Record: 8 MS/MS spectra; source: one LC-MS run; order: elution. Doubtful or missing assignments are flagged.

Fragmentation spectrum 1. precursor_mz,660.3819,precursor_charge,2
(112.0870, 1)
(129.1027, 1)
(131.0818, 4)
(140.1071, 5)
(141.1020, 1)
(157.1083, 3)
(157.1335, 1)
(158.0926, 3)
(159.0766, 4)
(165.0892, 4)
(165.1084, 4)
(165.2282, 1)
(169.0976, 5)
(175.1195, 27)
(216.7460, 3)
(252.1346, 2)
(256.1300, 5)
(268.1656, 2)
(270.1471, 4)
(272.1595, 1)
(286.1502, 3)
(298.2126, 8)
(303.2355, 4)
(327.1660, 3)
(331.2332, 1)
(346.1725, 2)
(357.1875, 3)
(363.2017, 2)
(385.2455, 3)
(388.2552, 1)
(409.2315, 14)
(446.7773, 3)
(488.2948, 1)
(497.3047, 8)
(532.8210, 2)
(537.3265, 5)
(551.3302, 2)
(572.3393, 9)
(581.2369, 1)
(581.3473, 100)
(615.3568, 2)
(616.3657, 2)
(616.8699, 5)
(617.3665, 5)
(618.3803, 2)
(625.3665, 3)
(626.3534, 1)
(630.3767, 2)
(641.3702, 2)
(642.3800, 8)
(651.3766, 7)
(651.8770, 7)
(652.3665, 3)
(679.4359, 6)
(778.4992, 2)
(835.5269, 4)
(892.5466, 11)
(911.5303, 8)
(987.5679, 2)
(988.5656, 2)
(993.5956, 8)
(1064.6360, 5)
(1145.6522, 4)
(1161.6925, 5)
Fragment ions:
112.0870  imm. R-NH3
131.0818  a(2)
141.1020  int AP-CO
157.1083  y(1)-H2O
158.0926  y(1)-NH3
159.0766  b(2)
169.0976  int AP
175.1195  y(1)
252.1346  int PAT-H2O
256.1300  b(3)
270.1471  int PAT
327.1660  b(4)
409.2315  y(3)
446.7773  y(8)²⁺
488.2948  y(9)-H2O²⁺
497.3047  y(9)²⁺
532.8210  y(10)²⁺
537.3265  y(4)
572.3393  y(11)-H2O²⁺
581.3473  y(11)²⁺
616.8699  y(12)²⁺
617.3665  y(12)²⁺ iso1
651.3766  p-H2O²⁺
651.8770  p-NH3²⁺
679.4359  y(5)
778.4992  y(6)
835.5269  y(7)
892.5466  y(8)
911.5303  b(10)
993.5956  y(9)
1064.6360  y(10)
1145.6522  b(12)
1161.6925  y(11)
Putative peptide: SAPATGGVK[Methyl]KPHR (prob. 90%)
PTMs: methylation on K9
Mass error: +1.7 ppm
Measured neutral mass: 1318.749 Da

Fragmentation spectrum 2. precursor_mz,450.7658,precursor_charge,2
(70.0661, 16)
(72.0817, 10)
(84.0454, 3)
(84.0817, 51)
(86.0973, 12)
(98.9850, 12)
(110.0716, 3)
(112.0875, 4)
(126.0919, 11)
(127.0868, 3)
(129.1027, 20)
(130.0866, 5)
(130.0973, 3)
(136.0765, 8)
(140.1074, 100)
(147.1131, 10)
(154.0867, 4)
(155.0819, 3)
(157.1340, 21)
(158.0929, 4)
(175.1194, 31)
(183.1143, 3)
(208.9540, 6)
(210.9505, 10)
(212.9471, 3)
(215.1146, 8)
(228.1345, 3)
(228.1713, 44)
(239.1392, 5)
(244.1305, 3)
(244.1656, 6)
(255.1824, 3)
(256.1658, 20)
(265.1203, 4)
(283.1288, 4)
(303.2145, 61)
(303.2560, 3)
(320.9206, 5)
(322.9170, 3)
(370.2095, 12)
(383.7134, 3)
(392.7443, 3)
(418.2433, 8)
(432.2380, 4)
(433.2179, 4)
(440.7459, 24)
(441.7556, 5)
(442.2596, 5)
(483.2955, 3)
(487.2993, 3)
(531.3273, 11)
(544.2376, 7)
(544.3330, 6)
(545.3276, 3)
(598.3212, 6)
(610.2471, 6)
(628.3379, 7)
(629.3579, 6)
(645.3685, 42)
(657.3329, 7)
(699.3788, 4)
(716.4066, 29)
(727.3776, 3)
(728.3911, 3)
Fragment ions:
84.0817  imm. K-NH3
86.0973  imm. L/I
112.0875  imm. R-NH3
157.1340  a(1)
158.0929  y(1)-NH3
175.1194  y(1)
228.1345  int NL
228.1713  a(2)
239.1392  b(2)-NH3
244.1305  int DK
256.1658  b(2)
303.2145  y(2)
370.2095  b(3)
418.2433  y(3)
442.2596  p-NH3²⁺
483.2955  b(4)
531.3273  y(4)
598.3212  b(5)
628.3379  y(5)-NH3
645.3685  y(5)
699.3788  y(6)-NH3
716.4066  y(6)
Putative peptide: K[Propionyl]ANLDKR (prob. 85%)
PTMs: propionylation on K1
Mass error: -2.0 ppm
Species: Homo sapiens
Measured neutral mass: 899.517 Da

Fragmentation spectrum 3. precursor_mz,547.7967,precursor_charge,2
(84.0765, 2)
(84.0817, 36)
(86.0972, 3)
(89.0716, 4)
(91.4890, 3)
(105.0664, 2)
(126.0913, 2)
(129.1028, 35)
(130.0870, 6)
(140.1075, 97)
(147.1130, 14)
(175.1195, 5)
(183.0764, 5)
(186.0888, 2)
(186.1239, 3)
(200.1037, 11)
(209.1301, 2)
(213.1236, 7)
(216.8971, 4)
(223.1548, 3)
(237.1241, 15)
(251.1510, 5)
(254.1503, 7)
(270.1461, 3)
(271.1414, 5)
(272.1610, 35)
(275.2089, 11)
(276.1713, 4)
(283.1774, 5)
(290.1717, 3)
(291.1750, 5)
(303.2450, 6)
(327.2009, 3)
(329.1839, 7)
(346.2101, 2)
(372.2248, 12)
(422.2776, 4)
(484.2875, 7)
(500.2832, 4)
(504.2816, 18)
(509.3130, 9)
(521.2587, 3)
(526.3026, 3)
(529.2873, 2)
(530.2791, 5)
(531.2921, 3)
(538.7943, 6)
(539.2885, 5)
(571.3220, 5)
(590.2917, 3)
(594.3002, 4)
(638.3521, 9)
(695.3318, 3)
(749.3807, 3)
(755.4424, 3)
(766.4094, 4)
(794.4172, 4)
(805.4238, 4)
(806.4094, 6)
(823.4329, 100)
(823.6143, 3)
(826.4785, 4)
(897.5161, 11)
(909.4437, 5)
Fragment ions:
84.0817  imm. K-NH3
129.1028  y(1)-H2O
130.0870  y(1)-NH3
147.1130  y(1)
186.0888  int GQ
254.1503  b(2)-H2O
272.1610  b(2)
275.2089  y(2)
276.1713  int FK
329.1839  b(3)
422.2776  y(3)
504.2816  y(8)²⁺
509.3130  y(4)
538.7943  p-H2O²⁺
539.2885  p-NH3²⁺
638.3521  y(5)
749.3807  y(6)-NH3
766.4094  y(6)
805.4238  y(7)-H2O
806.4094  y(7)-NH3
823.4329  y(7)
Putative peptide: SK[Propionyl]GQESFKK (prob. 90%)
PTMs: propionylation on K2
Mass error: +1.9 ppm
Species: Homo sapiens
Measured neutral mass: 1093.579 Da

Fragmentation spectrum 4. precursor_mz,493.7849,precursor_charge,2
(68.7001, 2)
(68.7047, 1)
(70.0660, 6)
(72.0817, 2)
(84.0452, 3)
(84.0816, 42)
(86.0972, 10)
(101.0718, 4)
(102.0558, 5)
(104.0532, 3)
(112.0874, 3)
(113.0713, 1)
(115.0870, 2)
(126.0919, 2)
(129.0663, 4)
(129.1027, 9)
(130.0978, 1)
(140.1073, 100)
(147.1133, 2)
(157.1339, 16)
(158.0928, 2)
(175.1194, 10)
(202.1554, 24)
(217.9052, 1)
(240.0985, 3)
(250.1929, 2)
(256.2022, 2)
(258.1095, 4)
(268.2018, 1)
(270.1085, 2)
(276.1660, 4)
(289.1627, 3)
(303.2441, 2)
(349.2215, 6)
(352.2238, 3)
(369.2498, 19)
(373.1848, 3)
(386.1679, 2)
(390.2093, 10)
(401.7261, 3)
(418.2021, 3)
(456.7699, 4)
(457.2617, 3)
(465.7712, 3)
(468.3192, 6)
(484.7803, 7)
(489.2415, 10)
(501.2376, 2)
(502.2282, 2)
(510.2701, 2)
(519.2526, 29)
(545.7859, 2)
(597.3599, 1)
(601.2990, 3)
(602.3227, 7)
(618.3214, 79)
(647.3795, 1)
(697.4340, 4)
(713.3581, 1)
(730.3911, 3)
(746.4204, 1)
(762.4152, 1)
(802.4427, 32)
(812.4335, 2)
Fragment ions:
72.0817  imm. V
84.0452  imm. E-H2O
102.0558  imm. E
112.0874  imm. R-NH3
157.1339  a(1)
158.0928  y(1)-NH3
175.1194  y(1)
276.1660  y(2)
352.2238  b(2)-NH3
369.2498  b(2)
373.1848  y(3)-NH3
390.2093  y(3)
401.7261  y(6)²⁺
468.3192  b(3)
484.7803  p-H2O²⁺
501.2376  y(4)-H2O
502.2282  y(4)-NH3
519.2526  y(4)
597.3599  b(4)
601.2990  y(5)-NH3
618.3214  y(5)
802.4427  y(6)
Putative peptide: K[Propionyl]K[Propionyl]VENTR (prob. 85%)
PTMs: propionylation on K1 and propionylation on K2
Mass error: -0.4 ppm
Species: Homo sapiens
Measured neutral mass: 985.555 Da

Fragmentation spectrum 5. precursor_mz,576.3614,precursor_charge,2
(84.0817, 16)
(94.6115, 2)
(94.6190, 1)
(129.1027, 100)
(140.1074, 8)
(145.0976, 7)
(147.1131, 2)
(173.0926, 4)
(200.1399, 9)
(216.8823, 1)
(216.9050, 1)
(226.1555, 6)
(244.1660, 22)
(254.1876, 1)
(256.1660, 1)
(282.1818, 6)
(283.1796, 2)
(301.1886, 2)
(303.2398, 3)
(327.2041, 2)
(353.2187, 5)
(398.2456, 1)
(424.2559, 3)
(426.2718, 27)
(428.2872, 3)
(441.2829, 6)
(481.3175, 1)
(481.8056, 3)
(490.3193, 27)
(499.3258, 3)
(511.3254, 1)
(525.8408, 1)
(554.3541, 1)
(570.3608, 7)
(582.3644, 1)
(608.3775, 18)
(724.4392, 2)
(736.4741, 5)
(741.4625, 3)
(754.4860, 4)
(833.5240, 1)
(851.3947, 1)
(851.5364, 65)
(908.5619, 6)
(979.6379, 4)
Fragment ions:
84.0817  imm. K-NH3
129.1027  y(1)-H2O
145.0976  a(2)
147.1131  y(1)
173.0926  b(2)
200.1399  int AK
226.1555  y(2)-H2O
244.1660  y(2)
254.1876  int PK[Propionyl]-CO
256.1660  int K[Propionyl]A
282.1818  int PK[Propionyl]
283.1796  b(3)-H2O
301.1886  b(3)
327.2041  b(6)²⁺
353.2187  int PK[Propionyl]A
398.2456  b(4)
424.2559  int PK[Propionyl]AA
426.2718  y(7)²⁺
428.2872  y(3)
481.3175  y(4)-H2O
481.8056  y(8)-NH3²⁺
490.3193  y(8)²⁺
499.3258  y(4)
511.3254  int K[Propionyl]AAK[Propionyl]
525.8408  y(9)²⁺
570.3608  y(5)
582.3644  b(5)
608.3775  int PK[Propionyl]AAK[Propionyl]
724.4392  b(7)
754.4860  y(6)
851.5364  y(7)
908.5619  b(8)
979.6379  y(8)
Putative peptide: TAKPK[Propionyl]AAK[Propionyl]PK (prob. 90%)
PTMs: propionylation on K5 and propionylation on K8
Mass error: +0.7 ppm
Species: Homo sapiens
Measured neutral mass: 1150.708 Da

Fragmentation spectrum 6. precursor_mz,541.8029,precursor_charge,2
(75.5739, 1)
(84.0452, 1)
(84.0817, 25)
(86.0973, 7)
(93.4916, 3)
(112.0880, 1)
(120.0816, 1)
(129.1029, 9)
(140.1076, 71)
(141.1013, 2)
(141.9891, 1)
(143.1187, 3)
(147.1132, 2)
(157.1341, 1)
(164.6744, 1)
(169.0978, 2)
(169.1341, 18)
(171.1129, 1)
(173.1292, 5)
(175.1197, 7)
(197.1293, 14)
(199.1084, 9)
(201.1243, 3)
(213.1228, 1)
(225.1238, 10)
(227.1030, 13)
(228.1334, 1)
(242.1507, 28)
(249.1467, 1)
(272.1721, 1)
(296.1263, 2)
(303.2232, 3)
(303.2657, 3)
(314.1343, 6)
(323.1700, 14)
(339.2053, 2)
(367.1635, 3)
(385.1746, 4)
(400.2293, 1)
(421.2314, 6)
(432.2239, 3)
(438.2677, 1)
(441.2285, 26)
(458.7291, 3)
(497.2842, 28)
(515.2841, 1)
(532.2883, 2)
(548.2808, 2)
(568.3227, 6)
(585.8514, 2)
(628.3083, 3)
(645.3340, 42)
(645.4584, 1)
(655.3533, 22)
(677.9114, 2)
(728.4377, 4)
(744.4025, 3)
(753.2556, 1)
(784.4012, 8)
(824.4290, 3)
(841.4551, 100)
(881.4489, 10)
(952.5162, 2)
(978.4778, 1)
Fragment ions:
84.0452  imm. Q-NH3
112.0880  imm. R-NH3
175.1197  y(1)
225.1238  b(2)-NH3
242.1507  b(2)
323.1700  y(6)²⁺
339.2053  b(3)
421.2314  y(8)²⁺
438.2677  b(4)
548.2808  y(5)
628.3083  y(6)-NH3
645.3340  y(6)
744.4025  y(7)
824.4290  y(8)-NH3
841.4551  y(8)
Putative peptide: GK[Propionyl]PVPTQGSR (prob. 90%)
PTMs: propionylation on K2
Mass error: +3.0 ppm
Species: Homo sapiens
Measured neutral mass: 1081.591 Da

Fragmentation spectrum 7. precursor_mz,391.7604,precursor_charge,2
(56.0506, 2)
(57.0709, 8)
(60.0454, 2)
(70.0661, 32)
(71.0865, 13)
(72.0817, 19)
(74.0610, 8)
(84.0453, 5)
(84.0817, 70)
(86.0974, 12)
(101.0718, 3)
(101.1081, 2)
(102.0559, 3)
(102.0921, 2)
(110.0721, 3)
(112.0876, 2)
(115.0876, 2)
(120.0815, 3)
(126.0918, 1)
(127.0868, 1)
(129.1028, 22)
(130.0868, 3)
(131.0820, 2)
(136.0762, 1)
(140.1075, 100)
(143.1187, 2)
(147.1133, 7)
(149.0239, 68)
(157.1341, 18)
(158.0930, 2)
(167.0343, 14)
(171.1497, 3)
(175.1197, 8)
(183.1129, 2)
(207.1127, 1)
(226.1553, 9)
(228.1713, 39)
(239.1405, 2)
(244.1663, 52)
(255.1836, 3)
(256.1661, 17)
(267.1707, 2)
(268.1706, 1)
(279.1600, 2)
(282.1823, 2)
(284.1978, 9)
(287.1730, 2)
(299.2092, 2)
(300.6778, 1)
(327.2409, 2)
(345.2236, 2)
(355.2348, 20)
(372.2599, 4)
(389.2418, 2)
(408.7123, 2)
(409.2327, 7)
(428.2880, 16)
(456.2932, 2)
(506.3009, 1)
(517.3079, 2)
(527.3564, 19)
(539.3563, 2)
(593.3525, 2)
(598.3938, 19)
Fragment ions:
70.0661  imm. P
72.0817  imm. V
84.0817  imm. K-NH3
86.0974  imm. L/I
101.1081  imm. K
129.1028  y(1)-H2O
130.0868  y(1)-NH3
147.1133  y(1)
157.1341  a(1)
226.1553  y(2)-H2O
244.1663  y(2)
256.1661  int AAL
267.1707  b(2)-NH3
282.1823  int ALP
284.1978  b(2)
327.2409  a(3)
355.2348  b(3)
428.2880  y(4)
539.3563  b(5)
598.3938  y(6)
Putative peptide: K[Propionyl]VAALPK (prob. 90%)
PTMs: propionylation on K1
Mass error: +0.1 ppm
Species: Homo sapiens
Measured neutral mass: 781.506 Da

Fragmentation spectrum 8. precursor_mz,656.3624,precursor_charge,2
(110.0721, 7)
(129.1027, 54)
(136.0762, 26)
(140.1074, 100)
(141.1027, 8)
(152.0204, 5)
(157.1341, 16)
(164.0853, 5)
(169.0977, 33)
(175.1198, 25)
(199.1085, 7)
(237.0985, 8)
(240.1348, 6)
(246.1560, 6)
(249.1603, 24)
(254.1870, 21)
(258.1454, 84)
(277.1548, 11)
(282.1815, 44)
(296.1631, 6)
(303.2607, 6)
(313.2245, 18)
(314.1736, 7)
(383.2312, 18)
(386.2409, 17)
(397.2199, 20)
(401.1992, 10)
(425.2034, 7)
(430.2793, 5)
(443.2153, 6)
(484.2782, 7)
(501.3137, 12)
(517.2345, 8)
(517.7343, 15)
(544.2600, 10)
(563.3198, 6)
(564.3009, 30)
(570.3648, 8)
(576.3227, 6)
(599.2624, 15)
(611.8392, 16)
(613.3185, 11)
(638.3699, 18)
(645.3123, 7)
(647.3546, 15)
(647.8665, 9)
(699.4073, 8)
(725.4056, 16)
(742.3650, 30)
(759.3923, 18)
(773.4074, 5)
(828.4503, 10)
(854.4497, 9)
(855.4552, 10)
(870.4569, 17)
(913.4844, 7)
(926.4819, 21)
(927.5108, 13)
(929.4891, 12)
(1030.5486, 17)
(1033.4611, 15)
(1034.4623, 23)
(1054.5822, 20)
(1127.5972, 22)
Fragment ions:
141.1027  int PA-CO
157.1341  a(1)
169.0977  int PA
199.1085  int PT
240.1348  y(3)-H2O
254.1870  a(2)
258.1454  y(3)
282.1815  b(2)
296.1631  int EK[Propionyl]-H2O
313.2245  int K[Propionyl]K
314.1736  int EK[Propionyl]
383.2312  b(3)
386.2409  y(4)
425.2034  int EEK[Propionyl]-H2O
443.2153  int EEK[Propionyl]
484.2782  b(4)
544.2600  int TEEK[Propionyl]
564.3009  y(10)²⁺
570.3648  y(5)
576.3227  b(9)²⁺
611.8392  b(10)²⁺
613.3185  b(5)
647.3546  p-H2O²⁺
699.4073  y(6)
742.3650  b(6)
828.4503  y(7)
926.4819  b(7)
929.4891  y(8)
1030.5486  y(9)
1054.5822  b(8)
1127.5972  y(10)
Putative peptide: [Propionyl]-KPTTEEK[Propionyl]KPAA (prob. 45%) or K[Propionyl]PTTEEK[Propionyl]KPAA (prob. 35%) or K[Propionyl]PTTEEKK[Propionyl]PAA (prob. 10%)
Species: Homo sapiens
Measured neutral mass: 1310.710 Da

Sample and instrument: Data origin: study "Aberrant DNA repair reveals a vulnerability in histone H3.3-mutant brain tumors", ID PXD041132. The sample is from Homo sapiens. Sample conditions: strain: U2OS; material: cells (histone gel bands from total extract). Cleaved with trypsin. Mass spectrometer: Q Exactive HF. Fragmentation method: HCD.